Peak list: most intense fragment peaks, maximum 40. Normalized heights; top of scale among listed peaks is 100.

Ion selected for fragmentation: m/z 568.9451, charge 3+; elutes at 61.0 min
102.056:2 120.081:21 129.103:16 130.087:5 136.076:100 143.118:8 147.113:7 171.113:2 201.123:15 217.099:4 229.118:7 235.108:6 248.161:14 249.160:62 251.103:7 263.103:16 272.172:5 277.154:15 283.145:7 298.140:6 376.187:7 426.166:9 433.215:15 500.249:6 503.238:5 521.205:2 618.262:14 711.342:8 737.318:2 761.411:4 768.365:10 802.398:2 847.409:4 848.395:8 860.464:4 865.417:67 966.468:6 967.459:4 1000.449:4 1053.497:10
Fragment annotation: [(120.081, "imm. F"), (129.103, "y1-H2O"), (130.087, "y1-NH3"), (136.076, "imm. Y"), (147.113, "y1"), (201.123, "internal LS"), (229.118, "internal DL"), (235.108, "internal FD-CO"), (248.161, "y2"), (249.160, "a2"), (263.103, "internal FD"), (277.154, "b2"), (376.187, "internal FDL"), (426.166, "internal YFD"), (433.215, "y8++"), (500.249, "y4"), (503.238, "internal PGPNH"), (618.262, "internal PGPNHD"), (711.342, "y6"), (768.365, "y7"), (847.409, "y8-H2O"), (848.395, "y8-NH3"), (865.417, "y8"), (966.468, "y9"), (1053.497, "y10")]
Sequence: LYFDLSTPGPNHDTK, probability 0.99
Modified residues: none
Error: -1.2 ppm
Explained intensity: 87%
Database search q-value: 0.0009
Organism: Clostridioides difficile

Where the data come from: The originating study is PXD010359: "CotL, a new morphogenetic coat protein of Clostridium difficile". Sample: Clostridioides difficile 630. Conditions of this sample: strain: 630; material: spores; extract: total spore proteins, urea 8 M. The sample was digested using trypsin. The instrument was Q Exactive HF, and the fragmentation method was HCD.